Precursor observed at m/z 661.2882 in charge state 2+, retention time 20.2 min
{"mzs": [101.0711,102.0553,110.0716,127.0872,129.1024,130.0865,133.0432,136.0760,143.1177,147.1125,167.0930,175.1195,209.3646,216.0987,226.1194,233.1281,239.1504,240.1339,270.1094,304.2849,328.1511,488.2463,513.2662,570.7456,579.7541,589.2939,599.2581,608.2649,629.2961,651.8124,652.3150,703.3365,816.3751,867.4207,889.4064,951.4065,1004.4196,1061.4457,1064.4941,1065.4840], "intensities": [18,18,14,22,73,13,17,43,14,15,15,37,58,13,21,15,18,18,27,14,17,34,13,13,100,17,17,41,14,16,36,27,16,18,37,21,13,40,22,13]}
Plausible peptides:
- YPGDGGDATPSER - 0.99
Calculated mass: 1320.5582 Da
Precursor mass error: +2.7 ppm
Explained intensity: 39%
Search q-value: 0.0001
From protein: RNA recognition motif-containing protein (TGGT1_265250, S7UGW5)
Position in protein: 1371-1383
Residues whose order the peaks leave open: G5-A8, P10-E12
Marked peaks: 102.0553 immonium E; 136.0760 immonium Y; 175.1195 y1; 233.1281 a2; 270.1094 PGD internal; 488.2463 y4; 570.7456 y12-H2O^2; 579.7541 y12^2; 589.2939 y5; 889.4064 y9; 1004.4196 y10; 1061.4457 y11

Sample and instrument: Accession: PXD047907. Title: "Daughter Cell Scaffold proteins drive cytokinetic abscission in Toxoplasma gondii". Material from Toxoplasma gondii GT1 was analysed. Sample details: material: tachyzoites. The peptides come from proteins digested with trypsin. Data were collected on Q Exactive.